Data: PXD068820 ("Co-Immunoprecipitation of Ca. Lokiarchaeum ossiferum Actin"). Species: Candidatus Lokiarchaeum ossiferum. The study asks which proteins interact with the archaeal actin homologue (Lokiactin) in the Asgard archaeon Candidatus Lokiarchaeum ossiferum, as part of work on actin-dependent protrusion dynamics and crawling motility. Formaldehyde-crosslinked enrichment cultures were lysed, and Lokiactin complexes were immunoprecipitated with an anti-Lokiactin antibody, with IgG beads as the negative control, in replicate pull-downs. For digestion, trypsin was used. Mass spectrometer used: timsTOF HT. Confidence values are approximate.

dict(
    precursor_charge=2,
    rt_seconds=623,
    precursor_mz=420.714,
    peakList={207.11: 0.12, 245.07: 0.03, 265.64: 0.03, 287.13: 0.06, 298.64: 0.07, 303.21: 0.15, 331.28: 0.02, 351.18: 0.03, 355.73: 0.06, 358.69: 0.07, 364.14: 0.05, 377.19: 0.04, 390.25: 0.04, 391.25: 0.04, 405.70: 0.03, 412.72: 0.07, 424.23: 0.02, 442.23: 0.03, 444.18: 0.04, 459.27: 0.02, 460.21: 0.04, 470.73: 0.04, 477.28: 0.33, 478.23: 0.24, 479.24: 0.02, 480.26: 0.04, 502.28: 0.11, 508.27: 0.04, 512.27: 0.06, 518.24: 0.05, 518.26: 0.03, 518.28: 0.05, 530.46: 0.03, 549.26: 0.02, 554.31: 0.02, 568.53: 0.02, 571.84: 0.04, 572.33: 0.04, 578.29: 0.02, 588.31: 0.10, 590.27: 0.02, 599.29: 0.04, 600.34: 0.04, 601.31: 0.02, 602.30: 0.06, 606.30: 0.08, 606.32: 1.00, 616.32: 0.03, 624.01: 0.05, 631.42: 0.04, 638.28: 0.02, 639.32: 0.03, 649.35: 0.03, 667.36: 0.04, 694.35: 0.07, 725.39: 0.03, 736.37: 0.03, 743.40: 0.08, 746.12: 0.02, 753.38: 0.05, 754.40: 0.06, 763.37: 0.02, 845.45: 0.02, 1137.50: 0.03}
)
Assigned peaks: y2 +RK (303.21), y3 +S (390.25), y4 +S (477.28), y5 +E (606.32), y6 +F (753.38), y6^2 (377.19), y4-18 (459.27), y5-18 (588.31), y6-17 (736.37), a2 (207.11), int. ESSR (460.21)
Top candidate: SFESSRK
Confidence in the match: 99%
Elemental formula: C35H57N11O13; Explained intensity: 45%; Precursor neutral mass: 839.413 Da